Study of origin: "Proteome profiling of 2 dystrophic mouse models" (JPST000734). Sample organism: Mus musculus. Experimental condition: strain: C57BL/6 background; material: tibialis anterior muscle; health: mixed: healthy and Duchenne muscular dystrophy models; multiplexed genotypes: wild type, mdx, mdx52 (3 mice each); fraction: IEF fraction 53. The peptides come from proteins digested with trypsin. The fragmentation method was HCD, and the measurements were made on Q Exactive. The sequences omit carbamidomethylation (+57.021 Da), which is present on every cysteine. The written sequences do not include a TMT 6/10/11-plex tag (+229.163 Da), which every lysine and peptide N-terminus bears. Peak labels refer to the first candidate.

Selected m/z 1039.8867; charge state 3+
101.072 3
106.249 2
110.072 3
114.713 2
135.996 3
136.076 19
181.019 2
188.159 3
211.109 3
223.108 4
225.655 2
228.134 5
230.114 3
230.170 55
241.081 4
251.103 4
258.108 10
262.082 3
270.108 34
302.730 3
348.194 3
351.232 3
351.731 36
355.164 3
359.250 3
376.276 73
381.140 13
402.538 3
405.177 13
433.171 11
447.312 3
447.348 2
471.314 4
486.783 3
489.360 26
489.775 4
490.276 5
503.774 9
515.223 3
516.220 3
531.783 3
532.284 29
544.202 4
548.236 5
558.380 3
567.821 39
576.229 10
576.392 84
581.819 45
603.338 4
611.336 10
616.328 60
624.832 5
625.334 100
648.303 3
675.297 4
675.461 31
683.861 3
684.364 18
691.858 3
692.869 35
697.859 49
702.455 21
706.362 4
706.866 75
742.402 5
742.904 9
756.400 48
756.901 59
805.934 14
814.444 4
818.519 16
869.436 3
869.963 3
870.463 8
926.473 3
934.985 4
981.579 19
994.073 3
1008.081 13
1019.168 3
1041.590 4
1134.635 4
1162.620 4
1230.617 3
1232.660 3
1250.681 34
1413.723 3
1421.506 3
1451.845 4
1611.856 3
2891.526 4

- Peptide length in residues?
  A total of 22 residues.

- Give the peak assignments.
  101.072 imm Q, 136.076 imm Y, 223.108 internal SY-CO, 228.134 internal VQ, 230.114 internal QE-CO, 230.170 intact tag, 251.103 internal SY, 258.108 internal QE, 270.108 internal PGD, 351.731 b2++, 355.164 internal QEP, 359.250 y1-NH3+, 376.276 y1+, 433.171 internal PGDY, 489.360 y2+, 503.774 b5++, 532.284 b6++, 558.380 y3-H2O+, 576.229 internal PGDYE[+14.0157], 576.392 y3+, 581.819 b7++, 616.328 b8-H2O++, 625.334 b8++, 675.297 internal PGDYE[+14.0157]V, 675.461 y4+, 697.859 b9-H2O++, 702.455 b2+, 706.866 b9++, 756.400 b10++, 756.901 b10++ iso1, 805.934 b11++, 818.519 y5+, 869.963 b12++, 981.579 y6+, 1134.635 a7+, 1162.620 b7+, 1250.681 y9+

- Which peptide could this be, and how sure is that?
  KDGSCGVSYVVQEPGDYE[+14.0157]VSIK, strong